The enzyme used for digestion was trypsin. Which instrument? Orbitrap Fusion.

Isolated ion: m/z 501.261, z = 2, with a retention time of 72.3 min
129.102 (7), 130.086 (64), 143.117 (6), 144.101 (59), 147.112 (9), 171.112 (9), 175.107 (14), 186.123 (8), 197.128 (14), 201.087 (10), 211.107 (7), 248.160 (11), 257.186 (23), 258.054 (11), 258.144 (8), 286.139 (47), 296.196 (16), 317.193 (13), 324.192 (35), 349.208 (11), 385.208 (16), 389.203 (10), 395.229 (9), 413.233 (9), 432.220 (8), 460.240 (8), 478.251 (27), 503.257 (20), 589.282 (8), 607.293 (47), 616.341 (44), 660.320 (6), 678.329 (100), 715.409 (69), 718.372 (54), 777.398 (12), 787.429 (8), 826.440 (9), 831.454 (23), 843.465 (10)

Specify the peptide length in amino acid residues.
The peptide has 9 residues.

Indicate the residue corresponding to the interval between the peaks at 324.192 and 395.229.
The distance between the peaks is 71.037, which fits the residue mass of alanine (A), 71.037.

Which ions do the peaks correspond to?
y1 at 147.112, y2 at 248.160, y3 at 349.208, y4 at 478.251, y5 at 607.293, y6 at 678.329, y7 at 777.398, y7++ at 389.203, b3 at 324.192, b4 at 395.229, y1-H2O at 129.102, y1-NH3 at 130.086, y4-H2O at 460.240, y5-H2O at 589.282, y6-H2O at 660.320, a2 at 197.128, a3 at 296.196, internal VA-CO at 143.117, internal VA at 171.112, internal AE at 201.087

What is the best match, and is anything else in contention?
(-17.03)-QLVAEETTK
How sure: 99%

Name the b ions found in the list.
b3 and b4.

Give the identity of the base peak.
The signal at m/z 678.329 corresponds to y6, namely the last 6 residues (AEETTK), charge 1+.

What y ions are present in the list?
y1, y2, y3, y4, y5, y6 and y7.